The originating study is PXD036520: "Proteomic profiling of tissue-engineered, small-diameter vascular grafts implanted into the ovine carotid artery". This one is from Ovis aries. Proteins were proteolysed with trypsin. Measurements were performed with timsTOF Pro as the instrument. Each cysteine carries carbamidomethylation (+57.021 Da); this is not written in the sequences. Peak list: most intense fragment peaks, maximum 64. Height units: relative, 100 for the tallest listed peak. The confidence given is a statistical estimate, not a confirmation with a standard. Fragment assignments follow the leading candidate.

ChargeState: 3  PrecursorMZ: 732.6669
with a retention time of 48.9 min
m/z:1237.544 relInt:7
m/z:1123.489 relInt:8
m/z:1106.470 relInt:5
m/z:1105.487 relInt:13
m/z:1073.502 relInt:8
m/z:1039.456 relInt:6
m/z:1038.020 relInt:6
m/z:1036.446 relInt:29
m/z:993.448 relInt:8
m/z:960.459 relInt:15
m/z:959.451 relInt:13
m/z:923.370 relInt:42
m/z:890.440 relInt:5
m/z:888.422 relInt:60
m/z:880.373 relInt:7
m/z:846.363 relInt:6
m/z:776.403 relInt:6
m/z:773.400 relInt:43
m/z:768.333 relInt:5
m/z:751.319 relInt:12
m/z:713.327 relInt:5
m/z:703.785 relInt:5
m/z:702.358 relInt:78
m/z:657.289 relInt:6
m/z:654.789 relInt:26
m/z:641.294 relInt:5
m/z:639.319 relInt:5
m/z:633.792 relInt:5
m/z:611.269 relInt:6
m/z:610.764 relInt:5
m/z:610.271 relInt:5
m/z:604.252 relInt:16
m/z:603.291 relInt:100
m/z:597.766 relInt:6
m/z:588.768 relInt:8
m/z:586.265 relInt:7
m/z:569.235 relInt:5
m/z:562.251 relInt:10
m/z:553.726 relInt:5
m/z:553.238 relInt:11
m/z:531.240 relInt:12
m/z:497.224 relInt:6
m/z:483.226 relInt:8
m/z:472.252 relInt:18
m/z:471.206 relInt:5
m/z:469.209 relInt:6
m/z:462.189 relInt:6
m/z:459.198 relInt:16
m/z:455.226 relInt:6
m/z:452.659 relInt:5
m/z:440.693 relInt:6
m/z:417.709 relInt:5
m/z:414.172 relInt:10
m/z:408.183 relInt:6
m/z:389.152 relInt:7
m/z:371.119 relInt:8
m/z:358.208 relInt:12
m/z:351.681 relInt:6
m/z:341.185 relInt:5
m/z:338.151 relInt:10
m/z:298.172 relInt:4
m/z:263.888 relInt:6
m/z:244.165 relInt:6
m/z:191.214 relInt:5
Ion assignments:
244.165 y2 +PK
358.208 y3 +N
472.252 y4 +N
603.291 y5 +M
702.358 y6 +V
351.681 y6^2
773.400 y7 +A
888.422 y8 +D
959.451 y9 +A
1073.502 y10 +N
338.151 b2 +(carb)-FF
604.252 b4 +EH
751.319 b5 +F
923.370 b7 +GD
462.189 b7^2
1036.446 b8 +L
1123.489 b9 +S
562.251 b9^2
1237.544 b10 +N
654.789 b11^2 +A
341.185 y3-17
455.226 y4-17
586.265 y5-17
1105.487 b9-18
553.238 b9-18^2
610.271 b10-18^2
610.764 b10-17^2
703.785 b12-17^2
459.198 int(VMNN)
611.269 b10-17^2+i
960.459 y9+i
Proposed peptide: (carb)-FFEHFGDLSNADAVMNNPK
Assignment confidence: 65%
Competing matches: other (35%)